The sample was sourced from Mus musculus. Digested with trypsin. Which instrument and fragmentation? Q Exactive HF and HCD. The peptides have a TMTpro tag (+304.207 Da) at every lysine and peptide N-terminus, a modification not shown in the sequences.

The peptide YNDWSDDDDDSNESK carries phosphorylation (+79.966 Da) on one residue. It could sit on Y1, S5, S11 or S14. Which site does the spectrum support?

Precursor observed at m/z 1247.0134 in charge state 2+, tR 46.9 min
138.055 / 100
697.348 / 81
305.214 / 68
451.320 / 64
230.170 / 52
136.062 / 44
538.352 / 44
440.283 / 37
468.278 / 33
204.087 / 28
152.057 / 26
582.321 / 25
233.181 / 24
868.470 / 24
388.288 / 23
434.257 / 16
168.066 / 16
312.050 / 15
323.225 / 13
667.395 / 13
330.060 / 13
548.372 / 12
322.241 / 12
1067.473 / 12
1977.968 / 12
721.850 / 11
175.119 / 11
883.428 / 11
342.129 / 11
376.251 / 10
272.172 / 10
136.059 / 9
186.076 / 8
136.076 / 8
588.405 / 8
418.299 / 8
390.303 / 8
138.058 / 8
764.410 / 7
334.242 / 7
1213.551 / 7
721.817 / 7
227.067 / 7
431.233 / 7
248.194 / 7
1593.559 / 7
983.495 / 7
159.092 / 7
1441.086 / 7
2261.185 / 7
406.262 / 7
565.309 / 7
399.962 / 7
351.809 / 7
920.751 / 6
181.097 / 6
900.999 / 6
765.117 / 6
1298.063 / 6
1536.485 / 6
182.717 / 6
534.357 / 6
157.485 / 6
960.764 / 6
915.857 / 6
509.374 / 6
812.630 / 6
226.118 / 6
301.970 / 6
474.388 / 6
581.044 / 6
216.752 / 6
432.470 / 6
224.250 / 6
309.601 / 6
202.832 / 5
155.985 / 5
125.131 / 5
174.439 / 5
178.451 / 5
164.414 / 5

ion(s): b1 at 468.278, b2 at 582.321 and b3 at 697.348 | fits: S5 | does not fit: Y1. Putting the modification on S5 matches y5 at 868.470, y6 at 983.495 and y8 at 1213.551; putting it on S11 does not. Placement on S5 fits y2 at 538.352, y3 at 667.395 and y5 at 868.470; placement on S14 does not. The site is S5, that is, YNDWS[Phospho]DDDDDSNESK.

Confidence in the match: very high, 99%
Assigned peaks: imm(Y) 136.08, imm(W) 159.09, whole tag 305.21, a1 440.28, y1 451.32, b1 468.28, y2 538.35, b2 582.32, y3 667.40, b3 697.35, y4-17 764.41, y5 868.47, b4 883.43, y6 983.50, b6-98 1067.47, y8 1213.55